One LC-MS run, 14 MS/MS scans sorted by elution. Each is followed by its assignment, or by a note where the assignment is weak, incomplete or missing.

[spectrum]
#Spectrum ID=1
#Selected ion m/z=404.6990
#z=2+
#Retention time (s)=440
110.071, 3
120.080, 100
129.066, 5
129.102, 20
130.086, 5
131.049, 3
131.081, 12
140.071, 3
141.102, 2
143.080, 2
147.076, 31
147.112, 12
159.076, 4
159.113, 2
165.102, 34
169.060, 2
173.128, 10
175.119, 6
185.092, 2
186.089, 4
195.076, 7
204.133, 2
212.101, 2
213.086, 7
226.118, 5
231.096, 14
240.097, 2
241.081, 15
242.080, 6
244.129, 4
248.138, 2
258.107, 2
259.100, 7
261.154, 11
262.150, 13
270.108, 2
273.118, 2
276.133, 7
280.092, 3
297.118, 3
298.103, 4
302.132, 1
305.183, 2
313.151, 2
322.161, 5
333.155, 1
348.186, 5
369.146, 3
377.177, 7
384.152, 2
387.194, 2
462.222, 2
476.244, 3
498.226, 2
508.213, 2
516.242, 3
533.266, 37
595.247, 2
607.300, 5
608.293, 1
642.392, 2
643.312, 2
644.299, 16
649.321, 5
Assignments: 147.112 [y1+ +K]; 261.154 [y2+ +N]; 348.186 [y3+ +S]; 476.244 [y5+ +AG]; 533.266 [y6+ +G]; 276.133 [b2+ +FQ]; 333.155 [b3+ +G]; 129.102 [y1-H2O+]; 130.086 [y1-NH3+]; 244.129 [y2-NH3+]; 387.194 [y4-H2O+]; 516.242 [y6-NH3+]; 643.312 [y7-H2O+]; 644.299 [y7-NH3+]; 322.161 [y7-H2O++]; 248.138 [a2+]; 129.066 [internal GA]; 259.100 [internal GSN]; 273.118 [internal GAGS]; 120.080 [imm. F]
Rank 1: FQGAGSNK (0.99)
Elemental formula: C34H53N11O12 | Precursor mass error: -5.0 ppm | Explained intensity: 50% | Taxon: Homo sapiens

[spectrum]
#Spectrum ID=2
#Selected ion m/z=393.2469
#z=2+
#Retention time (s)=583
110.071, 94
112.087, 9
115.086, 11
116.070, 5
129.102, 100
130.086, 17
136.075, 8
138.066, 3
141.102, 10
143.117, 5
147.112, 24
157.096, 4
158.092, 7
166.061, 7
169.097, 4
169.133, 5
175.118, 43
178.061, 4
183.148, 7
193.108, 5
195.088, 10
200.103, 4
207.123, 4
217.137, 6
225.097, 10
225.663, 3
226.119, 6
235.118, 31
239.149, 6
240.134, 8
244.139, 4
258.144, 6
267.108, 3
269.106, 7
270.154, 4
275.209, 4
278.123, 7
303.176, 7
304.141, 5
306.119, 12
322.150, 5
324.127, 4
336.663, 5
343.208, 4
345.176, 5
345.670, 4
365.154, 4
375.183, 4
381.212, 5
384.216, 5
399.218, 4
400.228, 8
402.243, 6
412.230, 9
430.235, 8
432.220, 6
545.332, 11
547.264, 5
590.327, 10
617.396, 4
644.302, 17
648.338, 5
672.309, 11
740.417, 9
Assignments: none
Rank 1: unidentified

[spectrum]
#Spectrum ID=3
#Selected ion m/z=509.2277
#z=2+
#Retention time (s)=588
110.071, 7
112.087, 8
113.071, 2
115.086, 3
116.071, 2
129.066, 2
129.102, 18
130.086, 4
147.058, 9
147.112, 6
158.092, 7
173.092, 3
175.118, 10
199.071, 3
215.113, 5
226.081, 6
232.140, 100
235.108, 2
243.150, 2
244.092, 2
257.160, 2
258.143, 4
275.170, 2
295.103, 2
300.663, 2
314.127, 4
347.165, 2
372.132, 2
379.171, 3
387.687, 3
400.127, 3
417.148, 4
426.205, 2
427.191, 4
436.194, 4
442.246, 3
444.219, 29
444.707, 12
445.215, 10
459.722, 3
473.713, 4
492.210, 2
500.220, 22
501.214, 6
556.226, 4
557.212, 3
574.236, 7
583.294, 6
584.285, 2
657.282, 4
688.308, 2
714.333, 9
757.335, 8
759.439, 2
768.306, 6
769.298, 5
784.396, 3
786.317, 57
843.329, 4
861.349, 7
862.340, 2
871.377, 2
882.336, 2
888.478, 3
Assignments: 175.118 [y1+ +R]; 232.140 [y2+ +G]; 347.165 [y3+ +D]; 444.219 [y4+ +P]; 300.663 [y5++ +R]; 387.687 [y6++ +C[+71.0371]]; 444.707 [y7++ +N]; 244.092 [b2+ +EN]; 574.236 [b4+ +C[+71.0371]R]; 786.317 [b6+ +PD]; 158.092 [y1-NH3+]; 215.113 [y2-NH3+]; 426.205 [y4-H2O+]; 427.191 [y4-NH3+]; 583.294 [y5-NH3+]; 757.335 [y6-NH3+]; 379.171 [y6-NH3++]; 871.377 [y7-NH3+]; 436.194 [y7-NH3++]; 226.081 [b2-H2O+]; 400.127 [b3-H2O+]; 556.226 [b4-H2O+]; 557.212 [b4-NH3+]; 768.306 [b6-H2O+]; 500.220 [precursor-H2O++]; 112.087 [imm. R-NH3]
Rank 1: ENC[+71.0371]RPDGR (0.90)
Taxon: Homo sapiens

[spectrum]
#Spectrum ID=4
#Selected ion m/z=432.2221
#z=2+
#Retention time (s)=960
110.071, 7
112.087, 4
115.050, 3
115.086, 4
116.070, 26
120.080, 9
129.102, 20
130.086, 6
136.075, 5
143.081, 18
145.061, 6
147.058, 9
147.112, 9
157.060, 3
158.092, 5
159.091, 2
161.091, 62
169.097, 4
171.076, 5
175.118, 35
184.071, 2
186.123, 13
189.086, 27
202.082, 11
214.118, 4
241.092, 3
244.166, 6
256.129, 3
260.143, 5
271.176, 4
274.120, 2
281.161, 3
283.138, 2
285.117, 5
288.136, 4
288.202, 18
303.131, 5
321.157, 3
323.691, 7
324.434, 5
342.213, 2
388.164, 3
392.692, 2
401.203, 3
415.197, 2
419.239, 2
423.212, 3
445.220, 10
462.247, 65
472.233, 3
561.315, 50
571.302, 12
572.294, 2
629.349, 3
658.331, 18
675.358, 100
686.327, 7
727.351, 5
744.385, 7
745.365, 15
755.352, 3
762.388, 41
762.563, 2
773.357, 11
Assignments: 175.118 [y1+ +R]; 288.202 [y2+ +I]; 462.247 [y3+ +C[+71.0371]]; 561.315 [y4+ +V]; 281.161 [y4++]; 675.358 [y5+ +N]; 762.388 [y6+ +S]; 189.086 [b2+ +TS]; 303.131 [b3+ +N]; 158.092 [y1-NH3+]; 271.176 [y2-NH3+]; 445.220 [y3-NH3+]; 658.331 [y5-NH3+]; 744.385 [y6-H2O+]; 745.365 [y6-NH3+]; 171.076 [b2-H2O+]; 285.117 [b3-H2O+]; 161.091 [a2+]; 423.212 [precursor-H2O++]; 184.071 [internal SN-H2O]; 186.123 [internal NV-CO]; 202.082 [internal SN]; 214.118 [internal NV]; 260.143 [internal C[+71.0371]I-CO]; 274.120 [internal VC[+71.0371]]; 288.136 [internal C[+71.0371]I]; 388.164 [internal NVC[+71.0371]]; 112.087 [imm. R-NH3]
Rank 1: TSNVC[+71.0371]IR (0.90)
Taxon: Homo sapiens

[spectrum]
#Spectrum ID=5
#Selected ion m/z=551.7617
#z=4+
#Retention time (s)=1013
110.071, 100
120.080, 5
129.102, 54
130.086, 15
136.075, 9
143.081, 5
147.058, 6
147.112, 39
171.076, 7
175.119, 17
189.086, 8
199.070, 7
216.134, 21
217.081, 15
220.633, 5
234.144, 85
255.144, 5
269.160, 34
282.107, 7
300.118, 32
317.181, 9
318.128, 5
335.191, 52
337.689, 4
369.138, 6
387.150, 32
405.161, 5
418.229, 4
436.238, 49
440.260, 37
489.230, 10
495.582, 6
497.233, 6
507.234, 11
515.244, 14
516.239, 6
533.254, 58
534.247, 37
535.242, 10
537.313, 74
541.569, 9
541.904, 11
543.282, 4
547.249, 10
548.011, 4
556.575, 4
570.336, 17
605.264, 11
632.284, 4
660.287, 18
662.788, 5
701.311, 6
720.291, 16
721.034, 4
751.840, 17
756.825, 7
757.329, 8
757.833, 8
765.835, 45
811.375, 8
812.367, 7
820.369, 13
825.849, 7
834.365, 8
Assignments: 175.119 [y1+ +R]; 440.260 [y4+ +PAP]; 220.633 [y4++]; 537.313 [y5+ +P]; 269.160 [y5++]; 337.689 [y6++ +H]; 495.582 [y16+++]; 605.264 [b5+]; 720.291 [b6+ +D]; 660.287 [b14++]; 765.835 [b16++ +PN]; 834.365 [b17++ +H]; 556.575 [b17+++]; 255.144 [y2-NH3+]; 756.825 [b16-H2O++]; 825.849 [b17-NH3++]; 110.071 [imm. H]; 120.080 [imm. F]; 757.329 [b16-H2O++ isotope]; 757.833 [b16-H2O++ 2nd isotope]
Rank 1: EFRGDDGRGGGTGGPNHPPAPR (0.90)
Elemental formula: C91H138N34O31 | Precursor mass error: -4.1 ppm | Explained intensity: 36% | Taxon: Homo sapiens

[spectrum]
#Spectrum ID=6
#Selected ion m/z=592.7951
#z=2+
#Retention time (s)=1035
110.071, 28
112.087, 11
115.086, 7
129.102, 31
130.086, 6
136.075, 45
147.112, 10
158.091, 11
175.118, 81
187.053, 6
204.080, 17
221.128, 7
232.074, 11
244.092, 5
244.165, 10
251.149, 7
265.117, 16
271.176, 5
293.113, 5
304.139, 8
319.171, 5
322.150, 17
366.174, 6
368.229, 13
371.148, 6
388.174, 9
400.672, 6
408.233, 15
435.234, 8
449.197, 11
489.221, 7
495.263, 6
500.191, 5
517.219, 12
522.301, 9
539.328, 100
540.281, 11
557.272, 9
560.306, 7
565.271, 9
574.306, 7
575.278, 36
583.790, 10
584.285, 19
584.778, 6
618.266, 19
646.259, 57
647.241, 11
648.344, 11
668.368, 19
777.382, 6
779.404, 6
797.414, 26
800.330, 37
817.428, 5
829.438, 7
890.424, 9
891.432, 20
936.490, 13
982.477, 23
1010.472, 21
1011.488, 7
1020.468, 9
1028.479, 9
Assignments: 175.118 [y1+ +R]; 539.328 [y5+]; 668.368 [y6+ +E]; 797.414 [y7+ +E]; 232.074 [b2+ +GC[+71.0371]]; 388.174 [b3+ +R]; 517.219 [b4+ +E]; 646.259 [b5+ +E]; 800.330 [b7+ +PG]; 400.672 [b7++]; 449.197 [b8++ +P]; 1010.472 [b9+ +L]; 158.091 [y1-NH3+]; 271.176 [y2-NH3+]; 368.229 [y3-NH3+]; 522.301 [y5-NH3+]; 779.404 [y7-H2O+]; 936.490 [y8-NH3+]; 371.148 [b3-NH3+]; 500.191 [b4-NH3+]; 204.080 [a2+]; 489.221 [a4+]; 618.266 [a5+]; 982.477 [a9+]; 583.790 [precursor-H2O++]; 584.285 [precursor-NH3++]; 112.087 [imm. R-NH3]
Rank 1: GC[+71.0371]REEPGPLR (0.90)
Taxon: Homo sapiens

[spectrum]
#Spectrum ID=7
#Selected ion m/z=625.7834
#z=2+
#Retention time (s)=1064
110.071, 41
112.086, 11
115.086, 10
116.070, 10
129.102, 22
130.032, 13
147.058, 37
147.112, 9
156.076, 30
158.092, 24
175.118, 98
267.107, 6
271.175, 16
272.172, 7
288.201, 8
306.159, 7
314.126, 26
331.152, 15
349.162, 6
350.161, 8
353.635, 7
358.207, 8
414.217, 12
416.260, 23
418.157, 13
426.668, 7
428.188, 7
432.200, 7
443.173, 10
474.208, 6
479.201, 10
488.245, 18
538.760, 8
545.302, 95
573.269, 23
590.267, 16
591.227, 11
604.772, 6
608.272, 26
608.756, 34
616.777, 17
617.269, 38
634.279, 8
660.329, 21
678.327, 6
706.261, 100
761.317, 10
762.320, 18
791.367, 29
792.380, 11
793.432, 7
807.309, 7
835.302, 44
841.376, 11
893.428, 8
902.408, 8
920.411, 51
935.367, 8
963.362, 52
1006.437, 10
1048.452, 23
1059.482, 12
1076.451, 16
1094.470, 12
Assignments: 175.118 [y1+ +R]; 288.201 [y2+ +I]; 416.260 [y3+ +Q]; 545.302 [y4+ +E]; 660.329 [y5+ +D]; 791.367 [y6+ +M]; 920.411 [y7+ +E]; 538.760 [y8++ +R]; 331.152 [b2+ +C[+71.0371]R]; 706.261 [b5+ +EMD]; 353.635 [b5++]; 835.302 [b6+ +E]; 418.157 [b6++]; 963.362 [b7+ +Q]; 1076.451 [b8+ +I]; 158.092 [y1-NH3+]; 271.175 [y2-NH3+]; 902.408 [y7-H2O+]; 1059.482 [y8-NH3+]; 314.126 [b2-NH3+]; 443.173 [b3-NH3+]; 147.058 [a1+]; 432.200 [a3+]; 807.309 [a6+]; 935.367 [a7+]; 1048.452 [a8+]; 616.777 [precursor-H2O++]; 617.269 [precursor-NH3++]; 112.086 [imm. R-NH3]
Rank 1: C[+71.0371]REMDEQIR (0.90)

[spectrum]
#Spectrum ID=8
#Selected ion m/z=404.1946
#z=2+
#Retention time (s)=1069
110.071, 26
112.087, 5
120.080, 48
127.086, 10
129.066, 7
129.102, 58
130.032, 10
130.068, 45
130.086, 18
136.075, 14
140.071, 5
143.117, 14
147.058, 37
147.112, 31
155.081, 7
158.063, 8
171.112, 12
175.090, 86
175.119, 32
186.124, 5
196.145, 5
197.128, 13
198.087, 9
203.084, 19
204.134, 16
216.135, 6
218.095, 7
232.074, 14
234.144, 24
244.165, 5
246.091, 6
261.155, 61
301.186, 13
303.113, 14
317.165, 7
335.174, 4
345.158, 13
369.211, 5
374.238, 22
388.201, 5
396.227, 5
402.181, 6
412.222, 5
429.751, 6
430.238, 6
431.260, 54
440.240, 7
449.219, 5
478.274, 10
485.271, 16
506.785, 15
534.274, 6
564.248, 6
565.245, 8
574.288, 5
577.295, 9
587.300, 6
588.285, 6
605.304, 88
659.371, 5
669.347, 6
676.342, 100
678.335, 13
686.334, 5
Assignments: 147.112 [y1+ +K]; 204.134 [y2+ +G]; 261.155 [y3+ +G]; 374.238 [y4+ +L]; 431.260 [y5+ +G]; 216.135 [y5++]; 605.304 [y6+ +C[+71.0371]]; 676.342 [y7+ +A]; 203.084 [b2+ +MA]; 129.102 [y1-H2O+]; 130.086 [y1-NH3+]; 186.124 [y2-H2O+]; 175.090 [a2+]; 143.117 [internal GL-CO]; 171.112 [internal GL]; 218.095 [internal AC[+71.0371]-CO]; 232.074 [internal C[+71.0371]G]; 246.091 [internal AC[+71.0371]]; 303.113 [internal AC[+71.0371]G]; 345.158 [internal C[+71.0371]GL]; 402.181 [internal C[+71.0371]GLG]
Rank 1: MAC[+71.0371]GLGGK (0.90)
Taxon: Homo sapiens

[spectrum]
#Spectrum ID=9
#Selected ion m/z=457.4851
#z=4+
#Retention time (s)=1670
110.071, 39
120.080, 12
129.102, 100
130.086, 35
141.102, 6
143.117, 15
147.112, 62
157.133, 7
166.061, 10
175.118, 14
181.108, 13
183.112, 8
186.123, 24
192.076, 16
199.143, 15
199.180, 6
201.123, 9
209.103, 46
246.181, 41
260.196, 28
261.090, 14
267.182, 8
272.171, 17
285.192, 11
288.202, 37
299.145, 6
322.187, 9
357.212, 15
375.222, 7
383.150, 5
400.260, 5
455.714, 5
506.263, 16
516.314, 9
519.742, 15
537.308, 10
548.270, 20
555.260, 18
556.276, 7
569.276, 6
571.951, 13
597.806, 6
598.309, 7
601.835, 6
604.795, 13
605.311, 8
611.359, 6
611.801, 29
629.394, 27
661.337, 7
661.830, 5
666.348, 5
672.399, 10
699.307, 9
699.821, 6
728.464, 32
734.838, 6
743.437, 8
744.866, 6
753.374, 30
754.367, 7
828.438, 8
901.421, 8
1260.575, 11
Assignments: 147.112 [y1+ +K]; 246.181 [y2+ +V]; 375.222 [y3+ +E]; 506.263 [y4+ +M]; 537.308 [y9++]; 601.835 [y10++ +E]; 666.348 [y11++ +E]; 753.374 [y12++ +C[+71.0371]]; 548.270 [y13+++ +H]; 571.951 [y14+++ +A]; 322.187 [b3+ +LAH]; 611.801 [b10++]; 661.337 [b11++ +V]; 129.102 [y1-H2O+]; 130.086 [y1-NH3+]; 357.212 [y3-H2O+]; 744.866 [y12-NH3++]; 157.133 [a2+]; 383.150 [internal AHC[+71.0371]]; 110.071 [imm. H]
Rank 1: LAHC[+71.0371]EELRAQVMEVK (0.90)
Taxon: Homo sapiens

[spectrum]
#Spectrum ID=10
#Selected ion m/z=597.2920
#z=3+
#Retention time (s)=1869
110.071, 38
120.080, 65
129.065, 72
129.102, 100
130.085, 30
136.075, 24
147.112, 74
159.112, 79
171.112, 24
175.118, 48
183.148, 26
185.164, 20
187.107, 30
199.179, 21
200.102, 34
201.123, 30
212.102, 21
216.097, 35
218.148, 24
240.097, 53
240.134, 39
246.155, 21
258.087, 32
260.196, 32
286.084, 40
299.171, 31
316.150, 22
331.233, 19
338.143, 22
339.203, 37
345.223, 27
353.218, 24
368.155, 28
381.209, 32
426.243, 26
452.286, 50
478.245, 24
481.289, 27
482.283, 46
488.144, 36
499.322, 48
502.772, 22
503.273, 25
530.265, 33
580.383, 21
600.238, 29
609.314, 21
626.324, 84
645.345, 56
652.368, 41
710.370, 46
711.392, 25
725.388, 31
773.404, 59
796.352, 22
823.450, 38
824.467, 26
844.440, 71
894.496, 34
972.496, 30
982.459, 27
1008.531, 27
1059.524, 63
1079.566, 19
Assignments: 175.118 [y1+ +R]; 246.155 [y2+ +A]; 345.223 [y3+ +V]; 482.283 [y4+ +H]; 645.345 [y5+ +Y]; 773.404 [y6+ +Q]; 844.440 [y7+ +A]; 972.496 [y8+ +Q]; 1059.524 [y9+ +S]; 530.265 [y9++]; 286.084 [b2-NH3+]; 488.144 [b4-NH3+]; 600.238 [b5-H2O+]; 316.150 [internal SDL]; 110.071 [imm. H]; 136.075 [imm. Y]
Rank 1: QC[+71.0371]SDLLSQAQYHVAR (0.90)
Taxon: Homo sapiens
Apparently also in the isolation window: LGQALTEVYAK [z=2] - 147.112 [y1+]; 171.112 [b2+]; 218.148 [y2+]; 299.171 [b3+]; 381.209 [y3+]; 710.370 [y6+]; 823.450 [y7+]; 1079.566 [y10+]

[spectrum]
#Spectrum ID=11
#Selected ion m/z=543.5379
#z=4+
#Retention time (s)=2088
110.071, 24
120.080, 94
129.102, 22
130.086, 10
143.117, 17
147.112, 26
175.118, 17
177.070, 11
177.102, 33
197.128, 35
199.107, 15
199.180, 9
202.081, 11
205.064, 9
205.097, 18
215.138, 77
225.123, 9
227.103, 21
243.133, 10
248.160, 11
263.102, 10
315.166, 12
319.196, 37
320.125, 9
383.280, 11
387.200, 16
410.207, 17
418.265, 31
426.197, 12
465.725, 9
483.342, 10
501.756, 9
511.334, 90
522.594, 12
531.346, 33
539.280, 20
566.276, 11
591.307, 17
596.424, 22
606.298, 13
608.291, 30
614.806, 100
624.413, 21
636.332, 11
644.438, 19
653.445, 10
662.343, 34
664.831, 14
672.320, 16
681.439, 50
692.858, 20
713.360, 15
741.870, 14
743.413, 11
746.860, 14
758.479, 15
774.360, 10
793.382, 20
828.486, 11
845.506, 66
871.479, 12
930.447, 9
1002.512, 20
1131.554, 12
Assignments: 147.112 [y1+ +K]; 743.413 [y6+]; 871.479 [y7+ +Q]; 1002.512 [y8+ +M]; 501.756 [y8++]; 1131.554 [y9+ +E]; 566.276 [y9++]; 614.806 [y10++ +P]; 410.207 [y10+++]; 672.320 [y11++ +D]; 774.360 [y13++ +GF]; 383.280 [b3+ +RIL]; 511.334 [b5+ +AG]; 624.413 [b6+ +L]; 681.439 [b7+ +G]; 129.102 [y1-H2O+]; 130.086 [y1-NH3+]; 606.298 [y10-NH3++]; 483.342 [a5+]; 596.424 [a6+]; 653.445 [a7+]; 539.280 [precursor-NH3++++]; 320.125 [internal GFD]; 120.080 [imm. F]
Rank 1: RILAGLGFDPEMQNRPTQK (0.98)
Elemental formula: C94H155N29O28S | Precursor mass error: -4.2 ppm | Explained intensity: 44% | Taxon: Homo sapiens
Apparently also in the isolation window: EISNLLVATK [z=2] - 243.133 [b2+]; 248.160 [y2+]; 319.196 [y3+]; 418.265 [y4+]; 531.346 [y5+]; 758.479 [y7+]; 845.506 [y8+]

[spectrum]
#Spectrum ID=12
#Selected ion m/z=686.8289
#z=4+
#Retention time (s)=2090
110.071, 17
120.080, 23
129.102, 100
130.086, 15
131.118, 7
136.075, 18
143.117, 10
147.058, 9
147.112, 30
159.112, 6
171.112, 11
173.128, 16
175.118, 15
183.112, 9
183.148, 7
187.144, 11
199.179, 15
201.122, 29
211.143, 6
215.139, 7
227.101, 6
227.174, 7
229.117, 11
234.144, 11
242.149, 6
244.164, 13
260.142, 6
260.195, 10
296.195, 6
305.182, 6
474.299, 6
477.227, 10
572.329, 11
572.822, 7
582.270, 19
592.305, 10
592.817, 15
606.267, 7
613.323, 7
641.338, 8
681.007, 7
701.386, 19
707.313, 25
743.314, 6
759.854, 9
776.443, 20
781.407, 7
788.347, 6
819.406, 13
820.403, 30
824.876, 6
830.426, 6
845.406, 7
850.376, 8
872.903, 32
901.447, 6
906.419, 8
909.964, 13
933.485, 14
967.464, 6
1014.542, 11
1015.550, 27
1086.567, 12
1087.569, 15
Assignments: 147.112 [y1+ +K]; 305.182 [y3+ +SA]; 477.227 [y5+ +GD]; 606.267 [y6+ +E]; 707.313 [y7+ +T]; 820.403 [y8+ +L]; 933.485 [y9+ +I]; 229.117 [b2+ +LD]; 906.419 [b17++]; 129.102 [y1-H2O+]; 130.086 [y1-NH3+]; 201.122 [a2+]; 110.071 [imm. H]
Rank 1: LDDANDAGGKHSLEC[+71.0371]TLILTEGDSAK (0.90)
Taxon: Homo sapiens

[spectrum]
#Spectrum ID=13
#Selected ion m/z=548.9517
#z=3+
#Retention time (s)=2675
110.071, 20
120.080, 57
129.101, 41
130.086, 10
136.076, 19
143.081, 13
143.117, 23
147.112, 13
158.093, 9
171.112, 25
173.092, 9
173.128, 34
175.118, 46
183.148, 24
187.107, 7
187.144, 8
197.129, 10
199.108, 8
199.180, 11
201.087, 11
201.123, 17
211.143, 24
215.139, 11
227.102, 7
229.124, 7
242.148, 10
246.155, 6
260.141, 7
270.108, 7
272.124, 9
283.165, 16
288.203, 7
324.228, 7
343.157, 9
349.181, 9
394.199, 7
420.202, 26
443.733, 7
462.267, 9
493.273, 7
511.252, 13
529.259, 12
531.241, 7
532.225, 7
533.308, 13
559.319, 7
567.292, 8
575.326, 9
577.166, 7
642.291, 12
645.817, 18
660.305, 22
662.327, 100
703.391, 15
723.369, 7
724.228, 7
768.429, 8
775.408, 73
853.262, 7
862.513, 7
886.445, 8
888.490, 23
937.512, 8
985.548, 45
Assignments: 175.118 [y1+ +R]; 246.155 [y2+ +A]; 420.202 [y3+ +C[+71.0371]]; 662.327 [y5+ +LE]; 775.408 [y6+ +L]; 888.490 [y7+ +L]; 985.548 [y8+ +P]; 493.273 [y8++]; 171.112 [b2+ +VA]; 242.148 [b3+ +A]; 529.259 [b6+ +AES]; 660.305 [b7+ +M]; 158.093 [y1-NH3+]; 532.225 [y4-NH3+]; 511.252 [b6-H2O+]; 642.291 [b7-H2O+]; 143.117 [a2+]; 143.081 [internal AA]; 173.092 [internal AE-CO]; 183.148 [internal PL-CO]; 201.087 [internal AE]; 211.143 [internal PL]; 272.124 [internal AAE]; 324.228 [internal PLL]; 343.157 [internal AAAE]
Rank 1: VAAAESMPLLLEC[+71.0371]AR (0.90)
Taxon: Homo sapiens

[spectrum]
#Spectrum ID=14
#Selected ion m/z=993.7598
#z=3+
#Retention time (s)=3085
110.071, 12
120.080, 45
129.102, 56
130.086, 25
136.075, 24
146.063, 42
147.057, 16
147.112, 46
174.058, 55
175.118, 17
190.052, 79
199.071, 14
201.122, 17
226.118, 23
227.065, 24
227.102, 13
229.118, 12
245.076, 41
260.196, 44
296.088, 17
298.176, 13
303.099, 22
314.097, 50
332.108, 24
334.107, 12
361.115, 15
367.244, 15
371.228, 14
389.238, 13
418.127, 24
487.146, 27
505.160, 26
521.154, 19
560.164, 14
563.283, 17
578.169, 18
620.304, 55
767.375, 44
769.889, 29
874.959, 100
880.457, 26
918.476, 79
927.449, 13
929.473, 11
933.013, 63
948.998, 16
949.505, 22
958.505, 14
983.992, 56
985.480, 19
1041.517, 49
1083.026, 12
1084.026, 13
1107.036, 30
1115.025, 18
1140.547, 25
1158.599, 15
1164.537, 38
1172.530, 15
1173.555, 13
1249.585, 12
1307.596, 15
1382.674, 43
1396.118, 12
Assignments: 147.112 [y1+ +K]; 260.196 [y2+ +L]; 389.238 [y3+ +E]; 563.283 [y4+ +C[+71.0371]]; 620.304 [y5+ +G]; 767.375 [y6+ +F]; 880.457 [y7+ +L]; 1382.674 [y11+]; 769.889 [y12++ +R]; 874.959 [y14++ +PL]; 918.476 [y15++ +S]; 983.992 [y16++ +M]; 1041.517 [y17++ +D]; 1107.036 [y18++ +M]; 1164.537 [y19++ +D]; 174.058 [b1+ +[+42.0106]-M]; 303.099 [b2+ +E]; 418.127 [b3+ +D]; 505.160 [b4+ +S]; 129.102 [y1-H2O+]; 130.086 [y1-NH3+]; 371.228 [y3-H2O+]; 1140.547 [y9-NH3+]; 487.146 [b4-H2O+]; 146.063 [a1+]; 226.118 [internal PQ]; 227.065 [internal ED-H2O]; 245.076 [internal ED]; 298.176 [internal SPL]; 314.097 [internal EDS-H2O]; 332.108 [internal EDS]; 334.107 [internal DMS]; 361.115 [internal GC[+71.0371]E]; 367.244 [internal PLR]; 120.080 [imm. F]; 136.075 [imm. Y]
Rank 1: [+42.0106]-MEDSM[+15.9949]DMDMSPLRPQNYLFGC[+71.0371]ELK (0.45) or [+42.0106]-MEDSMDM[+15.9949]DMSPLRPQNYLFGC[+71.0371]ELK (0.40)
Too few site-determining ions to place the modification firmly.
Taxon: Homo sapiens

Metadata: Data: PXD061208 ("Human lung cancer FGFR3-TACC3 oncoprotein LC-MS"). Sample species: Homo sapiens. The study looks for interaction partners that may mediate oncogenesis driven by the FGFR3-TACC3 fusion in lung cancer. FLAG immunoprecipitates from A549 cells expressing FGFR3 or one of two FGFR3-TACC3 fusion variants (FTS, FTL) were analysed by label-free quantitative proteomics. Recorded for this sample: strain: A549; material: cell lysate immunoprecipitate; genotype: FGFR3 overexpression; extract: anti-FLAG immunoprecipitation. Protein digestion was performed with trypsin. The spectra come from Orbitrap Exploris 480, and fragmentation was by HCD.